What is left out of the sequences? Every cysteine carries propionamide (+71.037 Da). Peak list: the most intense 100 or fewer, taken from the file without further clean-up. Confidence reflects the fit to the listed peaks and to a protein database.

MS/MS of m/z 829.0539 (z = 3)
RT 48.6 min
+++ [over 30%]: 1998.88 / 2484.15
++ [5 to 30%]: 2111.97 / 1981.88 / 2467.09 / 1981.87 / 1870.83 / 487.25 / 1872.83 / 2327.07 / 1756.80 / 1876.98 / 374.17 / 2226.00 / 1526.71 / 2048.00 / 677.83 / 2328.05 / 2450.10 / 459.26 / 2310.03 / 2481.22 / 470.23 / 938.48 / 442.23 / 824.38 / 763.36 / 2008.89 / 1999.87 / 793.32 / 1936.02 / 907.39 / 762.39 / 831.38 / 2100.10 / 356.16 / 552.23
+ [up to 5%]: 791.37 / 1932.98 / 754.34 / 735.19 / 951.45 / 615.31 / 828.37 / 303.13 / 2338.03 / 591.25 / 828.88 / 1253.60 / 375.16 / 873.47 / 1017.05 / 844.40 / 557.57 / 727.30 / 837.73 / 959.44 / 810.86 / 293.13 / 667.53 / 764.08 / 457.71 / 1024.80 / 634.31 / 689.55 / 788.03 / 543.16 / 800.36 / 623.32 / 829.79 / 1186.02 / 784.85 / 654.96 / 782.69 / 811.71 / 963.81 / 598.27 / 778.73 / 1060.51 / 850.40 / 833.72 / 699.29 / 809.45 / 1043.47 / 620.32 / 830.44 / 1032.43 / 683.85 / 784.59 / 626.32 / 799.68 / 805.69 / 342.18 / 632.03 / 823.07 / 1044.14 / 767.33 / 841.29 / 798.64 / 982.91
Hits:
1) ASTNIQDTEGNTPLHLACDEER	99%
PTMs: only the fixed ones; Monoisotopic mass: 2484.1187 Da; Precursor error: +8.5 ppm; Intensity explained: 42%; Bond coverage: 11 of 21; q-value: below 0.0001; Taxon: Homo sapiens; Precursor neutral mass: 2484.140 Da
Annotation: 1998.88 -> y17, 2111.97 -> y18, 1981.87 -> y17-NH3, 1870.83 -> y16, 487.25 -> b5, 2327.07 -> y20, 374.17 -> b4, 2226.00 -> y19, 677.83 -> y11²⁺, 2328.05 -> y20+i, 459.26 -> a5, 2310.03 -> y20-NH3, 470.23 -> b5-NH3, 763.36 -> y13²⁺, 1999.87 -> y17+i, 793.32 -> y6, 831.38 -> b8, 356.16 -> b4-H2O, 615.31 -> b6, 303.13 -> int. STN, 1253.60 -> y10, 1043.47 -> y8

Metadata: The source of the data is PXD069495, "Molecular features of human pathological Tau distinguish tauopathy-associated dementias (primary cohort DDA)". Organism(s): Homo sapiens. Sample conditions: material: cerebral cortex; clinical group: chronic traumatic encephalopathy; extract: sarkosyl-insoluble fraction. Digestion protease: trypsin. Data were collected on timsTOF Pro.